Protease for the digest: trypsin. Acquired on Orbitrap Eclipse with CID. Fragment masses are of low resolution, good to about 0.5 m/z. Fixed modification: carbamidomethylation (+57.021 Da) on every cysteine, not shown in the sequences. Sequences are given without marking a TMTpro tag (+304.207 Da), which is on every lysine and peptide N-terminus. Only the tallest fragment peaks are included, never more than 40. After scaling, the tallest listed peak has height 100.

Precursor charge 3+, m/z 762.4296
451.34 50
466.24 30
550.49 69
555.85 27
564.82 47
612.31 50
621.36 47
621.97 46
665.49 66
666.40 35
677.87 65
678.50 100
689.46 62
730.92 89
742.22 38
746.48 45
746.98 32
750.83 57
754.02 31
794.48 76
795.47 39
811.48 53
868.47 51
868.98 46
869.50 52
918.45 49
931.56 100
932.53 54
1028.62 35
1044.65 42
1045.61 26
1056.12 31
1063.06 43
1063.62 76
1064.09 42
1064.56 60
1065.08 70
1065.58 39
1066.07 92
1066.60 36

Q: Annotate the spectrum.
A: 451.34 y1, 550.49 y2, 665.49 y3, 794.48 y4, 931.56 y5, 1044.65 y6, 869.50 y12^2+, 564.82 b7^2+, 621.36 b8^2+, 677.87 b9^2+, 746.48 b10^2+, 868.47 b12^2+, 555.85 b7-18^2+, 466.24 y9^3+ or y5^2+, 666.40 y3 isotope, 795.47 y4 isotope, 932.53 y5 isotope, 1045.61 y6 isotope

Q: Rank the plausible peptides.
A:
#1 NEITQHTLLHEDVK	very strong

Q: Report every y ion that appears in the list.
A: y1, y2, y3, y4, y5, y6 and y12.

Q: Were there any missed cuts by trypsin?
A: There are none.